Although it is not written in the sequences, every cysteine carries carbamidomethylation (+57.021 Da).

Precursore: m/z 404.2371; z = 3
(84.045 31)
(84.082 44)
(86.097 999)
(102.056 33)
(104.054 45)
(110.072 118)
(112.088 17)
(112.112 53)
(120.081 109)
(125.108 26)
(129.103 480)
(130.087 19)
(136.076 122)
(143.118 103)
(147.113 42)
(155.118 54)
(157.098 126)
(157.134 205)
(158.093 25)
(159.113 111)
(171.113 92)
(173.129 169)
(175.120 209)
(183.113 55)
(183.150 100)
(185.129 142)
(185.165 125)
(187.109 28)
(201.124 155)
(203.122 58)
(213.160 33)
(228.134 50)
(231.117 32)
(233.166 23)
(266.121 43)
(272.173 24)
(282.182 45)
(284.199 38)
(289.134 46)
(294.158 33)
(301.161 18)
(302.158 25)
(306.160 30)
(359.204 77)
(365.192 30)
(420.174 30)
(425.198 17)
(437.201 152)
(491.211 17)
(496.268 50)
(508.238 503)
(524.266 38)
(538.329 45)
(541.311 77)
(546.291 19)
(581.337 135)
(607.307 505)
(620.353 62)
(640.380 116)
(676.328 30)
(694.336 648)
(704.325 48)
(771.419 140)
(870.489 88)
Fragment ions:
m/z 86.097: L/I immonium
m/z 129.103: a2
m/z 771.419: y7
m/z 157.098: b2
m/z 110.072: H immonium
m/z 640.380: y6
m/z 870.489: y8
m/z 541.311: y5
m/z 228.134: b3
m/z 104.054: M immonium
m/z 84.082: K-NH3 immonium
m/z 147.113: y1
m/z 284.199: int(VAI)
m/z 294.158: int(VGH)
m/z 130.087: y1-NH3
m/z 425.198: int(MVGH)
Peptide call: GVAIVMVGHVTK
Confidence: 99%
Chemical formula: C54H95N15O14S
Theoretical neutral mass: 1209.6904 Da
Mass error: -0.7 ppm
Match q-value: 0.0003
Order not fixed by the main ion series: G1-V2, G8-T11

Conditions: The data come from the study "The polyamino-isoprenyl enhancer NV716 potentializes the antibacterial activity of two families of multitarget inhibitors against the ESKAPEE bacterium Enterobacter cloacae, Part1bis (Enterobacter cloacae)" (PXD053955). The sample material stems from Enterobacter cloacae. Cleaved with trypsin. Instrument | Q Exactive Plus. Where isotope peaks gave a fragment's charge, it was converted to its singly charged m/z.